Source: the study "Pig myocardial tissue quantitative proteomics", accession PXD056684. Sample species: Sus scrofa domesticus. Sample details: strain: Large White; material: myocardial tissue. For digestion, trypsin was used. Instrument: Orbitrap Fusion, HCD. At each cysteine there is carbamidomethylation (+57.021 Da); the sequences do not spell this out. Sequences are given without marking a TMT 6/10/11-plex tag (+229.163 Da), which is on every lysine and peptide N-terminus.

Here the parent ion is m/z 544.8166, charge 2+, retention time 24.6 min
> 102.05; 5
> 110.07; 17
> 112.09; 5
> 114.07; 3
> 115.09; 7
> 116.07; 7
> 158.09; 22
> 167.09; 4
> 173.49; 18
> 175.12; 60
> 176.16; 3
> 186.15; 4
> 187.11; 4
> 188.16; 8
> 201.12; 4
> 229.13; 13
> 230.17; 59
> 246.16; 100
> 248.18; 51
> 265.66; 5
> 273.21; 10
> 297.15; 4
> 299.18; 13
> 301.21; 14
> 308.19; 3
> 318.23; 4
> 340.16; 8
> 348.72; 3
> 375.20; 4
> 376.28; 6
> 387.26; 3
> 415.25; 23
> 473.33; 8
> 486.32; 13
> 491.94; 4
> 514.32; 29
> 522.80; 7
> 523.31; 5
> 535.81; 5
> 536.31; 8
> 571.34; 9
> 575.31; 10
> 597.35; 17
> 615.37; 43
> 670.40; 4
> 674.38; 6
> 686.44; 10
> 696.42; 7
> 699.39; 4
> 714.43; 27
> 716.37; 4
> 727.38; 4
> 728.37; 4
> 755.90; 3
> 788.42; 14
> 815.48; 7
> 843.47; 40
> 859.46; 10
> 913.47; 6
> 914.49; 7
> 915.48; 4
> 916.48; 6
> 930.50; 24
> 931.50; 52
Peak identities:
246.16,y2
175.12,y1
230.17,tag ion
615.37,b4
843.47,b6
514.32,b3
714.43,b5
415.25,b2
158.09,y1-NH3
597.35,b4-H2O
788.42,y7
301.21,b1
486.32,a3
229.13,y2-NH3
273.21,a1
686.44,a5
575.31,y5
696.42,b5-H2O
815.48,a6
674.38,y6
535.81,prec-H2O^2
112.09,R-NH3 immonium
102.05,E immonium
375.20,y3
201.12,internal VT
387.26,a2
Best match: ANVTVEAR (99%)
Monoisotopic mass: 1087.6189 Da
Intensity explained: 62%
Cleavages seen: 7 of 7
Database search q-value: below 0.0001
Measured neutral mass: 1087.619 Da